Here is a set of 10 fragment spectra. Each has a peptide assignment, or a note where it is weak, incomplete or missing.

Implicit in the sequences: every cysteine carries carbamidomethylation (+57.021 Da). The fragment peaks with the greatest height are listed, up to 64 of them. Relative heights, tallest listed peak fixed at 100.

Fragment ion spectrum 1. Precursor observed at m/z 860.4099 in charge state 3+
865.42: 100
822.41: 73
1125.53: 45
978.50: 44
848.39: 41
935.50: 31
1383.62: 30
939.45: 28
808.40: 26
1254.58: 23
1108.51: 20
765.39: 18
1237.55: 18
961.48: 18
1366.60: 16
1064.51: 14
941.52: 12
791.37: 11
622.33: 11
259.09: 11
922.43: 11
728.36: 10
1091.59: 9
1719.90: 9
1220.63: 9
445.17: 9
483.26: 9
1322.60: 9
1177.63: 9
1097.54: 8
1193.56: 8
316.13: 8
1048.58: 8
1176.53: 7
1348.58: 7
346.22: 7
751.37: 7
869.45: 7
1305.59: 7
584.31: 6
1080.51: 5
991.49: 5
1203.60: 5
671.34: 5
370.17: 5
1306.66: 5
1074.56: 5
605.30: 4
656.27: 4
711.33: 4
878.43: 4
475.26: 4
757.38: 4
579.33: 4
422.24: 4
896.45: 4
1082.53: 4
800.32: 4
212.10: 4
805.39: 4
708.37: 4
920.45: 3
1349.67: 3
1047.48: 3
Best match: M(ox)DKIEWGPNWEELLGGEFEKR
Conf.: very likely
PTMs: oxidation on M1
Mass error: -3.2 ppm
Backbone bonds with an ion: 8 of 20
Organism: Enterobacter cloacae
Annotation:
mz,ion
579.33,y(4)
708.37,y(5)
765.39,y(6)
805.39,y(7)-NH3
822.41,y(7)
935.50,y(8)
1048.58,y(9)
1177.63,y(10)
1306.66,y(11)

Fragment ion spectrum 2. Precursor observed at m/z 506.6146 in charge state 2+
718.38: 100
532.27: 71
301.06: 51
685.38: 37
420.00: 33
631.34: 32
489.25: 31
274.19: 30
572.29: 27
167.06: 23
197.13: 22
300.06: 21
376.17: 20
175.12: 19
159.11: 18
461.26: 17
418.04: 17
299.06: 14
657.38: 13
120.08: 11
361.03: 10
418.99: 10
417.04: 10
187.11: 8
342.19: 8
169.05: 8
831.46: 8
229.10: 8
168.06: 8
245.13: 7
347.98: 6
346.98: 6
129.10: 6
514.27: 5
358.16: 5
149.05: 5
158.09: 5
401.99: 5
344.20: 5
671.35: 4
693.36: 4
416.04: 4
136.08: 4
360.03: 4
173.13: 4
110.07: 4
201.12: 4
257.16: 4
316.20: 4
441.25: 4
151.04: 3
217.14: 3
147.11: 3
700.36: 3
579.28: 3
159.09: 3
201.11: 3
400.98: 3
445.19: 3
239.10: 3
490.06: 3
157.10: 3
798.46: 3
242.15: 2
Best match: unassigned

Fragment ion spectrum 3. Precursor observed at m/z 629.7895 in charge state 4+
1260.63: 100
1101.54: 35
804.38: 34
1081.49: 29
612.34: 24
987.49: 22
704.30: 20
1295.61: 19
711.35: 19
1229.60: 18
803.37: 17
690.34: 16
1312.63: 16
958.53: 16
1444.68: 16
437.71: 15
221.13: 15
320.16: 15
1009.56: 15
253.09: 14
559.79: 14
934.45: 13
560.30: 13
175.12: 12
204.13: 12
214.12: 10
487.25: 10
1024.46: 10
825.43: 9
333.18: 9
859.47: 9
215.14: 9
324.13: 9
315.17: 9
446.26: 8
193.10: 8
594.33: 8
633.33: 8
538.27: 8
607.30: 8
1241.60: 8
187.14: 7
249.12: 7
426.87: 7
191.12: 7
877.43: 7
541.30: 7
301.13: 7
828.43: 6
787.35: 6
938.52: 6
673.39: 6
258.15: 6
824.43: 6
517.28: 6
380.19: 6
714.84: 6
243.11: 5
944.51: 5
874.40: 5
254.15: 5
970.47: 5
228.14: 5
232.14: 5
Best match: no reliable match

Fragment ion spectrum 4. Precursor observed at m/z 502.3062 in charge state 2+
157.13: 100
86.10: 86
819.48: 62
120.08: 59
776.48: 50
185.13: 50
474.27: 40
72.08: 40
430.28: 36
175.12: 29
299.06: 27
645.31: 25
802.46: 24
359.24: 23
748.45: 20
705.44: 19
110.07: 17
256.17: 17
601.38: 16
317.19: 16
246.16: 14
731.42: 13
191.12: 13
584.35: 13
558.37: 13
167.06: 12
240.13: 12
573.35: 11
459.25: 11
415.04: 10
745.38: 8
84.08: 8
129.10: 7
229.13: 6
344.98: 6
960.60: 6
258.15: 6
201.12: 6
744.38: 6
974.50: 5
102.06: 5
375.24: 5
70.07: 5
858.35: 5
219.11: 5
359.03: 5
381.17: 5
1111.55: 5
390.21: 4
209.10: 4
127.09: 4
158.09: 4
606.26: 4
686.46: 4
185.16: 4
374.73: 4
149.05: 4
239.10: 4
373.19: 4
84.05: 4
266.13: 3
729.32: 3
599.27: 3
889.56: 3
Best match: none found

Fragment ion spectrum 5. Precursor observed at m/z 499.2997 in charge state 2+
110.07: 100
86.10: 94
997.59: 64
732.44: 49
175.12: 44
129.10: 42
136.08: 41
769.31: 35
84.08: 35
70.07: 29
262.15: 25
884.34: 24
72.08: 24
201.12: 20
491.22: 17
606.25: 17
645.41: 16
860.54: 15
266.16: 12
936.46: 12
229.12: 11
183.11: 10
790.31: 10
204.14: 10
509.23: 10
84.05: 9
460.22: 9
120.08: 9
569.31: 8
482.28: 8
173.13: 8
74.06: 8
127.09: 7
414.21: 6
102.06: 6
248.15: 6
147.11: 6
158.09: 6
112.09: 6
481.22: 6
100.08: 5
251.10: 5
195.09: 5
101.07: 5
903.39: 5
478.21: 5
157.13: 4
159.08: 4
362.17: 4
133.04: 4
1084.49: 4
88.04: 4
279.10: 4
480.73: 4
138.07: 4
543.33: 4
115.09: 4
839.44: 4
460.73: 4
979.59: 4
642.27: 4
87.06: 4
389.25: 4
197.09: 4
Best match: HKSPIIFR
Conf.: likely
Annotation:
mz,ion
70.07,Imm-P
84.08,Imm-K-NH3
86.10,Imm-L/I
110.07,Imm-H
112.09,Imm-R-NH3
120.08,Imm-F
158.09,y(1)-NH3
175.12,y(1)
248.15,b(2)-H2O
266.16,b(2)
645.41,y(5)
732.44,y(6)
860.54,y(7)
997.59,prec

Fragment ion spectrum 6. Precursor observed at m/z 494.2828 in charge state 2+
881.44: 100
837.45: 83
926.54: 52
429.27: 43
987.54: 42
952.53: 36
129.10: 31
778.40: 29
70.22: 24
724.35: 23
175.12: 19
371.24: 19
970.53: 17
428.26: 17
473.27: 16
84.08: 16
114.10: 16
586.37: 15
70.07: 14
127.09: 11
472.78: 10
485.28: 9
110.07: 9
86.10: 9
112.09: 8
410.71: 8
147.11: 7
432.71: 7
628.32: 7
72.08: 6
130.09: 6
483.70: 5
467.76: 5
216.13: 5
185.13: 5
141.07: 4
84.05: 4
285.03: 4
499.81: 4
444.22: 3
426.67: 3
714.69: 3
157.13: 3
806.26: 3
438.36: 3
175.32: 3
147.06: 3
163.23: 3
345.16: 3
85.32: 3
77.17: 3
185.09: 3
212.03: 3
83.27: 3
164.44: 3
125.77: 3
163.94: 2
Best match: not identified

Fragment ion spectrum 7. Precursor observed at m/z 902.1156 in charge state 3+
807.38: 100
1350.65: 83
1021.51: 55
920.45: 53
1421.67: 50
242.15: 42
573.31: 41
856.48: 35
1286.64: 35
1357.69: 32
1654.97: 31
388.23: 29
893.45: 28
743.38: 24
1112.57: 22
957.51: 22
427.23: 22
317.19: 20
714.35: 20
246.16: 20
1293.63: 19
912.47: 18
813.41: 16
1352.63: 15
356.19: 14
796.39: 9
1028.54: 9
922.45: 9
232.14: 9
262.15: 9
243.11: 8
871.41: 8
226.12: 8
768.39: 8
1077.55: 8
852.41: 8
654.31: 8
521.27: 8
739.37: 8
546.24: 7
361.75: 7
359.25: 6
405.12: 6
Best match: unassigned

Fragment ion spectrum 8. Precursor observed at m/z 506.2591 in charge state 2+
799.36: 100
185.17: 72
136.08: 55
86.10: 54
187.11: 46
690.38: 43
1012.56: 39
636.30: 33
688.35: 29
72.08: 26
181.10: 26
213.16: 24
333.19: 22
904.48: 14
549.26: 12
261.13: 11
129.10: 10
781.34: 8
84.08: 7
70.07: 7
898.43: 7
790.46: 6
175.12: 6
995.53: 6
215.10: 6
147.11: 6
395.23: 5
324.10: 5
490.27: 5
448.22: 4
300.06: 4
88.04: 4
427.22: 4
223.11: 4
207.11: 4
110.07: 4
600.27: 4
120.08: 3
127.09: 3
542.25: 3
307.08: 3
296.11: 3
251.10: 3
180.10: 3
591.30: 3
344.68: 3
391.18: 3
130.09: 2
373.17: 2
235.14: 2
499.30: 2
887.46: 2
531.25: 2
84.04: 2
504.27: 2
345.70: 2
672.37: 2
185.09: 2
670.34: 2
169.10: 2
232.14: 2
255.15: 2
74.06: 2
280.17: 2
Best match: LVYSTDTGR
Conf.: near certain
PTMs: none
Mass error: +0.4 ppm
Backbone bonds with an ion: 8 of 8
Annotation:
mz,ion
72.08,Imm-V
74.06,Imm-T
86.10,Imm-L/I
88.04,Imm-D
136.08,Imm-Y
175.12,y(1)
185.17,a(2)
213.16,b(2)
223.11,internal-YS-CO
232.14,y(2)
251.10,internal-YS
333.19,y(3)
391.18,y(7)-H2O^2
448.22,y(4)
531.25,y(5)-H2O
549.26,y(5)
636.30,y(6)
781.34,y(7)-H2O
799.36,y(7)
898.43,y(8)

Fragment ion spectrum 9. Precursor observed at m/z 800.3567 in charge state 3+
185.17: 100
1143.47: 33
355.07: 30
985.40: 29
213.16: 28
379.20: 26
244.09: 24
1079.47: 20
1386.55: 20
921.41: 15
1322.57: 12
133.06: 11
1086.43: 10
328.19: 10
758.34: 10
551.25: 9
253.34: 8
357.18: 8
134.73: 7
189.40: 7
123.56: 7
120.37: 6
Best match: unknown

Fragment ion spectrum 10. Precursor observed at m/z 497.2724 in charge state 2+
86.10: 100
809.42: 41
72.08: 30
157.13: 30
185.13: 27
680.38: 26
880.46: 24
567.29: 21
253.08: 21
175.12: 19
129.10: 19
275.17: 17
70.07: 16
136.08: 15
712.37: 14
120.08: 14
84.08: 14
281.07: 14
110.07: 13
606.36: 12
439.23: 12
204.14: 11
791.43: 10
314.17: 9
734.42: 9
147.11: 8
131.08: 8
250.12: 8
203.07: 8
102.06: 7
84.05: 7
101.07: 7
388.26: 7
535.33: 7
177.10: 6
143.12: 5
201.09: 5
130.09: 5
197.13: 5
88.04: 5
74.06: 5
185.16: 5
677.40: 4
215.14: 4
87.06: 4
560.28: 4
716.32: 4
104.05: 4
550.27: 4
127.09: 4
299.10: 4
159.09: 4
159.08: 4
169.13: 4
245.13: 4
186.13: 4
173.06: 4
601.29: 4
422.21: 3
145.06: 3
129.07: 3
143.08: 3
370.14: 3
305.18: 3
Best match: LAELQYTR
Conf.: very likely
PTMs: none
Mass error: +1.2 ppm
Backbone bonds with an ion: 6 of 7
Annotation:
mz,ion
74.06,Imm-T
84.05,Imm-E-H2O
86.10,Imm-L/I
101.07,Imm-Q
102.06,Imm-E
136.08,Imm-Y
157.13,a(2)
175.12,y(1)
185.13,b(2)
201.09,internal-AE
314.17,b(3)
422.21,y(3)-NH3
439.23,y(3)
550.27,y(4)-NH3
567.29,y(4)
680.38,y(5)
809.42,y(6)
880.46,y(7)

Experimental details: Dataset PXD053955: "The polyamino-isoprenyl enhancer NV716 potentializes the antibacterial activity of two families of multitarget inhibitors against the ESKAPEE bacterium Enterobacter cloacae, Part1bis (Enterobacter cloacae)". Sample species: Enterobacter cloacae. Proteins were digested with trypsin. Instrument for these spectra: Q Exactive Plus. Fragments with a clear isotope pattern were recalculated as singly charged ions.